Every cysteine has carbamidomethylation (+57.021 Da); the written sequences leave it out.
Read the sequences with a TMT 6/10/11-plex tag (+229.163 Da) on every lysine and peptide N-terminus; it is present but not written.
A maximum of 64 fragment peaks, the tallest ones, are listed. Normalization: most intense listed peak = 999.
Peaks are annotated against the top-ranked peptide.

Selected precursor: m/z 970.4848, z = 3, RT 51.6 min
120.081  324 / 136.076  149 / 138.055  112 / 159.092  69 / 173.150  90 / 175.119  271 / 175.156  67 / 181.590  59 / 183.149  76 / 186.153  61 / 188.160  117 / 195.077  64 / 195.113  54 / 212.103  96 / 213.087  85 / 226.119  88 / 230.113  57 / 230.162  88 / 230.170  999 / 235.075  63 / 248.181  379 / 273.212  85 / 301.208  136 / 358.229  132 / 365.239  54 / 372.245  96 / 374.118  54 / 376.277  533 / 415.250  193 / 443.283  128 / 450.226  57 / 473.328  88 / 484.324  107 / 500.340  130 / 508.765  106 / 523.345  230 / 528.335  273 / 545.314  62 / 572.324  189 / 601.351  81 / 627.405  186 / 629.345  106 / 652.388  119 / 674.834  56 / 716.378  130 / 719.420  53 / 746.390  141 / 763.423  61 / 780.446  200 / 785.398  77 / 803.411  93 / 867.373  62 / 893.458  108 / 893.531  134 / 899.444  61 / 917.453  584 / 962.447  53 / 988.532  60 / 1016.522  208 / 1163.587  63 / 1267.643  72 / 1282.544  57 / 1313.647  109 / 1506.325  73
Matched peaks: imm(F) = 120.081 | whole tag = 230.170 | a1 = 273.212 | b1 = 301.208 | b2 = 372.245 | y1 = 376.277 | b3 = 443.283 | y2 = 523.345 | b4 = 572.324 | a5 = 601.351 | b5 = 629.345 | y3 = 652.388 | b6 = 716.378 | y4-NH3 = 763.423 | y4 = 780.446 | b7-H2O = 785.398 | b7 = 803.411 | y5 = 893.531 | b8-H2O = 899.444 | b8 = 917.453 | a9 = 988.532 | b9 = 1016.522 | b10 = 1163.587
Peptide call: AAAEGSSNVFSM(ox)FDQTQIQEFK
Chance of being right: 99%
PTMs: oxidation on M12
Chemical formula: C122[13C]8H199N29[15N]2O42S
Error: +0.2 ppm
Matched intensity: 52%
Bond coverage: 15 of 21
Source protein: Myosin regulatory light chain 11 (Myl11, P04466)
Position in protein: 10-31
Taxon: Rattus norvegicus
Order not fixed by the main ion series: S11-Q17

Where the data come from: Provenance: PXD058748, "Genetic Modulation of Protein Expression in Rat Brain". The biological source of the sample is Rattus norvegicus. Experimental condition: material: whole brain. Protein digestion was performed with trypsin. Recorded with HCD fragmentation (instrument: Orbitrap Fusion).